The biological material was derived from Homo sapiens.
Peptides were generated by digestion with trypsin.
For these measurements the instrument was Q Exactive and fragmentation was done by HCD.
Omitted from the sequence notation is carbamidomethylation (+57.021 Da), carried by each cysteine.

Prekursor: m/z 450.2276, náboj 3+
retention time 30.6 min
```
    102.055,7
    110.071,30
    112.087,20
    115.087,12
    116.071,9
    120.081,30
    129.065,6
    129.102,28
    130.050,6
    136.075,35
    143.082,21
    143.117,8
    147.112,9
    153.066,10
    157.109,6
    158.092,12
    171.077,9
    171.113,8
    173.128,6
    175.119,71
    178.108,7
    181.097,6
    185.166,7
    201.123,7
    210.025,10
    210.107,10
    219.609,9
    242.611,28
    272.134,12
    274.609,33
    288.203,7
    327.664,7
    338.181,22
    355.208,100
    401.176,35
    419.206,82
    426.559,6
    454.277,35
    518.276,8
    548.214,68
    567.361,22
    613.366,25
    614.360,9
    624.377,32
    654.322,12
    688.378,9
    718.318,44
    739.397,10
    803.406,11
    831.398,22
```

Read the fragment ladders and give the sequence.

The 3+ precursor at m/z 450.2276 corresponds to a neutral mass of 1347.661 Da.

y ladder from the C-terminus, baseline water + proton = 19.018:
y1 175.119: +156.101 = R
y3 419.206: +244.087 = a gap that may be D + E, or M(+15.99) + P (this step gives no order)
y4 518.276: +99.070 = V
y6 688.378: +170.102 = a gap that may be A + V, or G + L/I (this step gives no order)
Going from the last y ion to the whole peptide (MH+): 660.29 = a gap of unknown composition

The b ladder begins at 1.007 (a proton) and is read from the N-terminus:
b2 272.134: +271.127 = a gap that may be D + R (this step gives no order)
b3 401.176: +129.042 = E
b4 548.214: +147.038 = M(+15.99)
b6 718.318: +170.104 = a gap that may be A + V, or G + L/I (this step gives no order)
b7 831.398: +113.080 = L/I

Joining the ladders at b 548.214 and y 688.378: 113.08 = L/I
Joining the ladders at b 718.318 and y 688.378: 57.02 = G

So far the sequence reads {271.127}EM(ox)LGLV{244.087}R, with masses in place of the unread parts. Leu and Ile weigh the same, so both are written L.

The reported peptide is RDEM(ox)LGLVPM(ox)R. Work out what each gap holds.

271.127 Da is RD, whose residues add up to 271.128.
244.087 Da is PM(ox), whose residues add up to 244.088.
Peptide mass: 1347.664 Da (calculated).

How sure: almost certain
Ion assignments: 175.119 = y1 +R; 419.206 = y3 +PM(ox); 210.107 = y3^2+; 518.276 = y4 +V; 688.378 = y6 +GL; 272.134 = b2 +RD; 401.176 = b3 +E; 548.214 = b4 +M(ox); 274.609 = b4^2+; 718.318 = b6 +LG; 831.398 = b7 +L; 157.109 = y1-H2O; 158.092 = y1-NH3; 153.066 = y2-NH3^2+; 355.208 = y3-CH4SO; 178.108 = y3-CH4SO^2+; 454.277 = y4-CH4SO; 567.361 = y5-CH4SO; 624.377 = y6-CH4SO; 654.322 = b6-CH4SO; 803.406 = a7; 143.117 = LG-CO internal; 171.113 = LG internal; 102.055 = imm(E); 112.087 = imm(R-NH3)